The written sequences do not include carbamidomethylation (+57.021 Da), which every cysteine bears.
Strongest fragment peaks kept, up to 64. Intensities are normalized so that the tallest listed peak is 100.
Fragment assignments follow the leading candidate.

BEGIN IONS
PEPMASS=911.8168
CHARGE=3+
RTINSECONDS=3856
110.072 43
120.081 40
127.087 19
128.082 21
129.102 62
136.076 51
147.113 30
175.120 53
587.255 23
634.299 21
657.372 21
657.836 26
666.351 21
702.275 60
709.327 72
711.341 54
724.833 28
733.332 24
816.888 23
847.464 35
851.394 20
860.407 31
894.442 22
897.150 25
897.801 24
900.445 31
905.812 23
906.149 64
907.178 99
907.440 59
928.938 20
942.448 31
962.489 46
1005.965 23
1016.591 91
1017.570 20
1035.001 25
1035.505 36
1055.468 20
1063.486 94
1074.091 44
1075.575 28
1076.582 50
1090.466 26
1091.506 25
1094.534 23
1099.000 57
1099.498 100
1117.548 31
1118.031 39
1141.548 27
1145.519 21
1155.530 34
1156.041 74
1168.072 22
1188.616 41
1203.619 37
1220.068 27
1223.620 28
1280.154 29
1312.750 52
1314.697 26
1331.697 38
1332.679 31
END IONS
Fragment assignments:
imm. Y 136.076
y1 175.120
b5 587.255
b6 702.275
b12++ 711.341
parent-H2O+++ 905.812
parent-NH3+++ 906.149
y17++ 1016.591
y18++ 1074.091
b19++ 1117.548
y20++ 1188.616
b21++ 1223.620
b22++ 1280.154
y11 1312.750
y22-H2O++ 1314.697
Best hit: SNRNDDYTLSVRPPVYLNEVILR
Assignment confidence: 90%
Molecular formula: C120H193N35O38 | Error: +1.5 ppm | Explained intensity: 27% | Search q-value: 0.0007 | Protein match: Glutamate receptor ionotropic, delta-2 (Grid2, Q61625) | Organism: Mus musculus | Neutral mass: 2732.429 Da | Order not shown by the fragments: S1-R3, N4-D5, Y7-R12, P13-E19, V20-I21

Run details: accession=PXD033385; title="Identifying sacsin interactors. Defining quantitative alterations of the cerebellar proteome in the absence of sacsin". The study's record names Homo sapiens and Mus musculus. Sample conditions: strain: C57BL/6; material: cerebellum; genotype: wild type; extract: whole tissue lysate (8 M urea); method: Orbitrap Exploris 480. Enzymatic digestion was performed using trypsin. The technique used to fragment the peptides was HCD.